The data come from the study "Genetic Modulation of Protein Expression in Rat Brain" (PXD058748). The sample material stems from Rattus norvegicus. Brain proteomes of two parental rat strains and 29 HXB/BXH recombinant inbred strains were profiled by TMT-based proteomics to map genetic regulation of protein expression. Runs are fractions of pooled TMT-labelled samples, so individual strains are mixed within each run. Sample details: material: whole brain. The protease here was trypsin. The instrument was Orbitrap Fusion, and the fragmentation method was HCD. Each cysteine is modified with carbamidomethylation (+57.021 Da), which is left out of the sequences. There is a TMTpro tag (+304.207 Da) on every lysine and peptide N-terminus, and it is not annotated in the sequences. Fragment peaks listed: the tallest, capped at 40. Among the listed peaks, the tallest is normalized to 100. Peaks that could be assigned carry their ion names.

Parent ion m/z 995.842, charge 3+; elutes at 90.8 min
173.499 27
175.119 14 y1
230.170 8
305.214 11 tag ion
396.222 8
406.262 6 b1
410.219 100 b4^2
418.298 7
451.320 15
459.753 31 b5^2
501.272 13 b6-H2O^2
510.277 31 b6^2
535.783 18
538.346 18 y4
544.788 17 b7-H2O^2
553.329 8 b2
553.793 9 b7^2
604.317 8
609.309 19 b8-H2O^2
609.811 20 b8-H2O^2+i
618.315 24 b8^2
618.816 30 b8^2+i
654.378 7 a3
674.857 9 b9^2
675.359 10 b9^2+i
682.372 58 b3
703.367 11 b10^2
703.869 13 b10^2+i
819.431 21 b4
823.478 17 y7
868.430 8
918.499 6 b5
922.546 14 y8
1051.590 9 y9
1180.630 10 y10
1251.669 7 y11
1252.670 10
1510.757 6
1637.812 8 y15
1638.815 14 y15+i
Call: TFEHVTSEIGAEEAEEVGVEHLLR
Reliability: 0.99
Close rivals: none
Modified residues: only the fixed ones; Formula: C124[13C]7H206N32[15N]2O45; Theoretical neutral mass: 2984.5052 Da; Intensity explained: 83%; Species: Rattus norvegicus; Precursor neutral mass: 2984.504 Da